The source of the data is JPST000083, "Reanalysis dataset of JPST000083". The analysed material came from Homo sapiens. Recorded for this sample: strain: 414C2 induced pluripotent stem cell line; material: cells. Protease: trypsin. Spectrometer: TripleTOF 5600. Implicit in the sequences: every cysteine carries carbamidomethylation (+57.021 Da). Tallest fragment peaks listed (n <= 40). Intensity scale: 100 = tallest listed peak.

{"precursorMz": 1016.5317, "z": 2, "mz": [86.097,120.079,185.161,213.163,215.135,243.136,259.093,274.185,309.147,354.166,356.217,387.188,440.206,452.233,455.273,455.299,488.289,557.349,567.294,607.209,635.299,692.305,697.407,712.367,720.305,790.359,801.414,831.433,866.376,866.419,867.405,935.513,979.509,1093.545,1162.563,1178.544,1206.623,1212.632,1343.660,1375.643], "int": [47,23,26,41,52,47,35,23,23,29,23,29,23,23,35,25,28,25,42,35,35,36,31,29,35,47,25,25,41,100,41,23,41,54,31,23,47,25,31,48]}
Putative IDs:
1. LVIELEELNLPDSCFLK	probable
Theoretical neutral mass: 2031.0598 Da; Error: -5.4 ppm; From protein: Protein CMSS1 (CMSS1, Q9BQ75); Residues: 108-124; Precursor neutral mass: 2031.049 Da
Ions assigned: 86.097 (immonium L/I) | 120.079 (immonium F) | 185.161 (a2) | 213.163 (b2) | 455.299 (b4) | 567.294 (y4) | 697.407 (b6) | 720.305 (internal-PDSCFL) | 866.419 (y7) | 979.509 (y8) | 1093.545 (y9) | 1206.623 (y10)